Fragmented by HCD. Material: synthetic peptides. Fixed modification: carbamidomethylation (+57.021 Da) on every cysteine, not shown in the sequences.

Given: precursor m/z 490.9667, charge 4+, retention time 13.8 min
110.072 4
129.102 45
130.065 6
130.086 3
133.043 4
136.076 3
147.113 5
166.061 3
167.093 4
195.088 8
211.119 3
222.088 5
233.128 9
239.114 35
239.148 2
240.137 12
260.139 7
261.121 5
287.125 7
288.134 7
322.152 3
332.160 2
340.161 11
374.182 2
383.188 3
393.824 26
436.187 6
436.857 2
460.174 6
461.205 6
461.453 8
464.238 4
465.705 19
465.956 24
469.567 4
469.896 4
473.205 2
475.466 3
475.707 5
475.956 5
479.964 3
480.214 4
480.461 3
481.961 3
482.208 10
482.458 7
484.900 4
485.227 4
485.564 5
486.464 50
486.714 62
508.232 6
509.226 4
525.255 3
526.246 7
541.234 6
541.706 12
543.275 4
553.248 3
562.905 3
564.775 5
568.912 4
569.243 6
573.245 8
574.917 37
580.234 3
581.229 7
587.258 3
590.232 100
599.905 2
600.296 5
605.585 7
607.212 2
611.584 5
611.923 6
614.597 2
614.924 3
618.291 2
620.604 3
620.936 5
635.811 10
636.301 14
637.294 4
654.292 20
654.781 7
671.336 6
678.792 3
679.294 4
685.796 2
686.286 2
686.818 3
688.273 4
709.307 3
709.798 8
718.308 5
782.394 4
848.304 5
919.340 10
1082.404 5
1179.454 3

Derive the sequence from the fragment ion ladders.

For the precursor at m/z 490.9667 in charge state 4+, the neutral mass is 1959.838 Da.

y series, C-terminal residue first, counted from water plus a proton (19.018):
y1 147.113: +128.095 = K
y3 436.187: +289.074 = a gap, perhaps C(+57.02) + E
y4 573.245: +137.058 = H
y5 688.273: +115.028 = D
y6 848.304: +160.031 = C(+57.02)
y7 919.340: +71.036 = A
y8 1082.404: +163.064 = Y
y9 1179.454: +97.050 = P
From the last y ion to the whole peptide (MH+): 781.39 = an unassigned stretch

From a start of one proton (1.007), the b ions read from the N-terminal end:
b2 239.114: +238.107 = a gap, perhaps H + T
b3 340.161: +101.047 = T
b4 526.246: +186.085 = W
b6 782.394: +256.148 = a gap, perhaps K + Q

Combined: <238.107>TW<256.148>PYACDH<289.074>K. These steps give only the mass of each gap.

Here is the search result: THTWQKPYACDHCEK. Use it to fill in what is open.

- TH: calculated 238.107, observed 238.107
- QK: calculated 256.154, observed 256.148
- C(+57.02)E: calculated 289.073, observed 289.074
Peptide mass: 1959.836 Da (calculated).

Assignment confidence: 99%
Marked peaks:
mz,ion
110.072,immonium H
129.102,y1-H2O
130.086,y1-NH3
133.043,immonium C(cam)
136.076,immonium Y
147.113,y1
211.119,a2
233.128,PY-CO internal
239.114,b2
260.139,TW-CO internal
261.121,PY internal
287.125,y4 2+
288.134,TW internal
322.152,b3-H2O
332.160,PYA internal
340.161,b3
383.188,b6-NH3 2+
393.824,y9 3+
436.187,y3
460.174,y7 2+
465.705,y14 4+
465.956,y14 4+ isotope
486.464,precursor-H2O 4+
486.714,precursor-NH3 4+
508.232,b4-H2O
509.226,b12 3+
526.246,b4
541.234,y12 3+
541.706,y8 2+
553.248,HTWQ internal
573.245,y4
574.917,y13 3+
581.229,y9-H2O 2+
590.232,y9 2+
605.585,b14 3+
620.604,y14 3+
620.936,y14 3+ isotope
637.294,b10 2+
685.796,b11-H2O 2+
688.273,y5
709.307,y11-H2O 2+
709.798,y11-NH3 2+
718.308,y11 2+
782.394,b6
848.304,y6
919.340,y7
1082.404,y8
1179.454,y9